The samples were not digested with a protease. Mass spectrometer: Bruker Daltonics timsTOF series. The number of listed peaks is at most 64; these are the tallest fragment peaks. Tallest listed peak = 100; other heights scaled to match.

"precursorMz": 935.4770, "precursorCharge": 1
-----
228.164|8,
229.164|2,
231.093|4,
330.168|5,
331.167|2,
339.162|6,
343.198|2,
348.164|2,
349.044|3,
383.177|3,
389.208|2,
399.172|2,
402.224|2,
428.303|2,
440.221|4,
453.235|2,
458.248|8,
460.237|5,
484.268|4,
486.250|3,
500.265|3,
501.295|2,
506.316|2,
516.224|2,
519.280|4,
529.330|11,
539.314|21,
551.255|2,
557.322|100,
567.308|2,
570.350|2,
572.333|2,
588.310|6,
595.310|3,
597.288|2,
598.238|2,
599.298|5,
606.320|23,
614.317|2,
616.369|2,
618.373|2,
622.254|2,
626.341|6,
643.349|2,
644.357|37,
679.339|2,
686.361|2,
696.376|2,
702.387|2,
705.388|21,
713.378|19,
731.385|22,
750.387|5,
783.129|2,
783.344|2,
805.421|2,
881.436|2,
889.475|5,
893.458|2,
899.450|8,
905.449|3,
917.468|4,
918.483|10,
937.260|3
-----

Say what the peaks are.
{"557.322": "b5+", "644.357": "b6+", "606.320": "y5+", "731.385": "b7+", "539.314": "b5-H2O+", "705.388": "y6+", "713.378": "b7-H2O+", "529.330": "a5+", "228.164": "VK internal", "458.248": "b4+", "588.310": "y5-H2O+", "626.341": "b6-H2O+", "330.168": "b3+", "231.093": "b2+", "917.468": "precursor-H2O+", "331.167": "b3+ iso1", "616.369": "a6+", "229.164": "VK internal iso1"}

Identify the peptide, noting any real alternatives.
  TEVKVSSW (firm)

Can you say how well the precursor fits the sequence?
Error -6.7 ppm vs. calculated m/z 935.4833.

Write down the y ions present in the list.
y5 and y6.

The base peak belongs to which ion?
The signal at m/z 557.322 is annotated b5+: the first 5 residues (TEVKV), charge 1+.

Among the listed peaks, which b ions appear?
b2, b3, b4, b5, b6 and b7.